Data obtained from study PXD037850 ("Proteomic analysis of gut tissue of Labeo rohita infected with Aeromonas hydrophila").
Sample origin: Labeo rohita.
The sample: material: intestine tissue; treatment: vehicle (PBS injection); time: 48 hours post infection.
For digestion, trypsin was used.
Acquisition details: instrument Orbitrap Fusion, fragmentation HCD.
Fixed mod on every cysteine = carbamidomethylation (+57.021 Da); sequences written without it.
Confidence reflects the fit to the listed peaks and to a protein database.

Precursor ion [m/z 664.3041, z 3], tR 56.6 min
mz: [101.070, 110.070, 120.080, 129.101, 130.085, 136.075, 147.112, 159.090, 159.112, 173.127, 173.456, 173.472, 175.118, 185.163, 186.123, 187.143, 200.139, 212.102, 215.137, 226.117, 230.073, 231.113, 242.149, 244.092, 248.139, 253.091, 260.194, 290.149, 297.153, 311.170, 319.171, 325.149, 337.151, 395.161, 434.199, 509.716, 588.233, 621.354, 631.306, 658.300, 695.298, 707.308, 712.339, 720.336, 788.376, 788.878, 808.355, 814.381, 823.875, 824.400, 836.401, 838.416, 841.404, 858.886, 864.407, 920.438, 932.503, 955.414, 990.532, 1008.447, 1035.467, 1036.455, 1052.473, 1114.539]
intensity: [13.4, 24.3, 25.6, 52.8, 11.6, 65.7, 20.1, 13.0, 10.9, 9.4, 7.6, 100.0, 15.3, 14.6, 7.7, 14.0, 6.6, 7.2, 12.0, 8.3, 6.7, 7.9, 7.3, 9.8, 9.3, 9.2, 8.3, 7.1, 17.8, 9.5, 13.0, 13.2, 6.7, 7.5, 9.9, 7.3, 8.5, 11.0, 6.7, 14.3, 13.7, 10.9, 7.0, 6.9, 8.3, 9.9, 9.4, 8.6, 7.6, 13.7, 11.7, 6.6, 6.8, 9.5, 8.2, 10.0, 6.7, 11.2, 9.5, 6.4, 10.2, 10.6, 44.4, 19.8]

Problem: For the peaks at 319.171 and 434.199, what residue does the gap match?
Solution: Gap of 115.028 observed, consistent with residue mass 115.027 for aspartate (D).

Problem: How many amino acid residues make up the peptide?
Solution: Residue count: 16.

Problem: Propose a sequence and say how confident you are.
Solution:
- QFYEENKPFTCLDGSR	0.99

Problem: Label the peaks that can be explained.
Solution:
* 175.118 = y1
* 319.171 = y3
* 434.199 = y4
* 707.308 = y6
* 808.355 = y7
* 955.414 = y8
* 1052.473 = y9
* 712.339 = y12++
* 1036.455 = b8
* 101.070 = a1
* 248.139 = a2
* 658.300 = parent-H2O+++
* 120.080 = F immonium
* 136.075 = Y immonium

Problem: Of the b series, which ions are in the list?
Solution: b8.

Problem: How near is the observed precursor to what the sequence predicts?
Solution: Theory gives m/z 664.3036; the error is then +0.7 ppm.

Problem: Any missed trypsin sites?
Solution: None present.

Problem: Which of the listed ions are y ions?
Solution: y1, y3, y4, y6, y7, y8, y9 and y12.